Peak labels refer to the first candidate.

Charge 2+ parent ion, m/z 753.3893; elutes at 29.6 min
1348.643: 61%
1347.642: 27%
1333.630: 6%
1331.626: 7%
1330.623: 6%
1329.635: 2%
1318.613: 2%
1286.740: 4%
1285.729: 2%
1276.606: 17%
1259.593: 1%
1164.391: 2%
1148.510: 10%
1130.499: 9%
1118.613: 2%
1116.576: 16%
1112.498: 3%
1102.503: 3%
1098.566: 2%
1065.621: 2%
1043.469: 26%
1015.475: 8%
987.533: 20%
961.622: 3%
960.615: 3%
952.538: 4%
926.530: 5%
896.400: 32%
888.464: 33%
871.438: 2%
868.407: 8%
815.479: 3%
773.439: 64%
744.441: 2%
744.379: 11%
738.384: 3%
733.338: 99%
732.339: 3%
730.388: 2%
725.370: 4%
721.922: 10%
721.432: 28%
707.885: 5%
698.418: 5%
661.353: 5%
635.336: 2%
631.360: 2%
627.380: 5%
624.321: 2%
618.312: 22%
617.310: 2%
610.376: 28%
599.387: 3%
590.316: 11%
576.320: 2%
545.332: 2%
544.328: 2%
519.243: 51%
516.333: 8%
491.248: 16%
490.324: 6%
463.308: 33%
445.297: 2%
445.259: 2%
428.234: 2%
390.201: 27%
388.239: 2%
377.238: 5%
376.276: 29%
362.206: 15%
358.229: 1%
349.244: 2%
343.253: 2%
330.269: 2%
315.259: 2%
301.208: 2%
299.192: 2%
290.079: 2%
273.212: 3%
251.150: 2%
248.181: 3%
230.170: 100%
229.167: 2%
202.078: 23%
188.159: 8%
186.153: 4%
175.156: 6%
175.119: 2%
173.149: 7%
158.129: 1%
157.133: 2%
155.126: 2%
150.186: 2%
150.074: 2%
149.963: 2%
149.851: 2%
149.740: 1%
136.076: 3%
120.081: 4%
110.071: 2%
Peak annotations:
m/z 120.081: imm F
m/z 136.076: imm Y
m/z 230.170: intact tag
m/z 362.206: a1
m/z 376.276: y1
m/z 390.201: b1
m/z 445.297: y2-H2O
m/z 463.308: y2
m/z 491.248: a2
m/z 519.243: b2
m/z 590.316: a3
m/z 610.376: y3
m/z 618.312: b3
m/z 733.338: b4
m/z 744.379: parent-H2O^2
m/z 773.439: y4
m/z 868.407: a5
m/z 871.438: y5-NH3
m/z 888.464: y5
m/z 896.400: b5
m/z 987.533: y6
m/z 1015.475: a6
m/z 1043.469: b6
m/z 1098.566: y7-H2O
m/z 1102.503: a7
m/z 1112.498: b7-H2O
m/z 1116.576: y7
m/z 1130.499: b7
Matches: {"[TMT6plex]-C[Carbamidomethyl]EVDYFSK[TMT6plex]": 0.99}
Formula: C62[13C]8H106N12[15N]2O20S; Calculated monoisotopic mass: 1504.7638 Da; Precursor error: +0.2 ppm; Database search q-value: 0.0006; Precursor neutral mass: 1504.764 Da; Order not shown by the fragments: none

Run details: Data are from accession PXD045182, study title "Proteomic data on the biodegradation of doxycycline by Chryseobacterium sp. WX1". Sample organism: Chryseobacterium sp. P567. The sample: strain: WX1; material: cells; time: 24 h; medium: doxycycline degradation medium. The protein sample was treated with trypsin for digestion. The measurements used Orbitrap Exploris 480 as the mass spectrometer and HCD for fragmentation.